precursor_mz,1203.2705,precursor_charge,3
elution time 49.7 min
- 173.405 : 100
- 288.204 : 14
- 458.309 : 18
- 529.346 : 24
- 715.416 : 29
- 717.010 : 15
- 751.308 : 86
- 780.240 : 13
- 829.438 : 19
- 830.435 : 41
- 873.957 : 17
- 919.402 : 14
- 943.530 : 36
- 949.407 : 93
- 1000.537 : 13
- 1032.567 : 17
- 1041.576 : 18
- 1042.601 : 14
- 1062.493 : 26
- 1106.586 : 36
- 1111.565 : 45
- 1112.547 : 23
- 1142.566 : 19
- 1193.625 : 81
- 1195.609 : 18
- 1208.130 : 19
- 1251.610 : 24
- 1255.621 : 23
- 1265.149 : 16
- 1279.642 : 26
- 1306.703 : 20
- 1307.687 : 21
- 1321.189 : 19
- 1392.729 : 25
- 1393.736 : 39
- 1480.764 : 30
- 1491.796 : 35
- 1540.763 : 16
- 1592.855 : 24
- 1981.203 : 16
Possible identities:
1) HLPGIW[Dioxidation]FLDPALVTTAM[Oxidation]SESSISYLDGEAGILR (75%)
2) anything else (25%)
Peak assignments:
  288.204 y2
  458.309 y4
  529.346 y5
  715.416 y7
  830.435 y8
  873.957 b16-H2O++
  943.530 y9
  1106.586 y10
  1111.565 b9
  1142.566 b21-H2O++
  1193.625 y11
  1251.610 b23++
  1279.642 b11
  1306.703 y12
  1392.729 b12
  1393.736 y13
  1480.764 y14
  1491.796 b13
  1592.855 b14

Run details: The sample was obtained from Ferrimicrobium acidiphilum DSM 19497. Sample conditions: strain: DSM 19497; material: cells. Cleaved with trypsin. Run on Orbitrap Fusion, fragmented with HCD.